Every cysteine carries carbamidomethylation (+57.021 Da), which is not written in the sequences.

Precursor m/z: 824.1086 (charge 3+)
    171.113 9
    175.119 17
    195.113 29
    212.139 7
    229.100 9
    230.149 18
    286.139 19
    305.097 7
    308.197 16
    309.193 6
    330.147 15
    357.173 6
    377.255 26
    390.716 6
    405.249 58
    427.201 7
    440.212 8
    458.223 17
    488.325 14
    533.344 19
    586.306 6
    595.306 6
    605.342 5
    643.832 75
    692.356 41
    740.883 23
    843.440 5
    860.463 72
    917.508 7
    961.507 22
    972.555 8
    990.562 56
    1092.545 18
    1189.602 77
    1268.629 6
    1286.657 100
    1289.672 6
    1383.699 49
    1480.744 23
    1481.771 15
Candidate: VADATKPPPLPPPPMTPSAPYAVR (very high)
Formula: C114H180N28O31S
Mass error: -2.0 ppm
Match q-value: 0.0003
Protein: Uncharacterized protein (SAMN04488557_0854, A0A1I7MZF8)
Protein positions: 673-696
Peak annotations:
    171.113 9 = b2
    175.119 17 = y1
    195.113 29 = internal PP
    212.139 7 = internal TK-18
    229.100 9 = internal PM
    230.149 18 = internal TK
    286.139 19 = b3
    305.097 7 = unassigned
    308.197 16 = internal PPL
    309.193 6 = unassigned
    330.147 15 = internal PMT
    357.173 6 = b4
    377.255 26 = unassigned
    390.716 6 = b8^2
    405.249 58 = internal PPPL
    427.201 7 = internal PPMT
    440.212 8 = b5-18
    458.223 17 = b5
    488.325 14 = unassigned
    533.344 19 = unassigned
    586.306 6 = y11-18^2
    595.306 6 = y11^2
    605.342 5 = y5
    643.832 75 = y12^2
    692.356 41 = y13^2
    740.883 23 = y14^2
    843.440 5 = y8-17
    860.463 72 = y8
    917.508 7 = unassigned
    961.507 22 = y9
    972.555 8 = b10-18
    990.562 56 = b10
    1092.545 18 = y10
    1189.602 77 = y11
    1268.629 6 = y12-18
    1286.657 100 = y12
    1289.672 6 = unassigned
    1383.699 49 = y13
    1480.744 23 = y14
    1481.771 15 = unassigned

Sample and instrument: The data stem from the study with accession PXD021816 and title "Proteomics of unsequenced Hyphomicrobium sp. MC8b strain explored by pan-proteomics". Sampled organism(s): Hyphomicrobium sp. MC8b. Experimental condition: strain: MC8b; material: cells; medium: mineral minimal medium; time: exponential phase; genome: PRJEB40967. Digestion enzyme: trypsin. Instrument for these spectra: Q Exactive HF.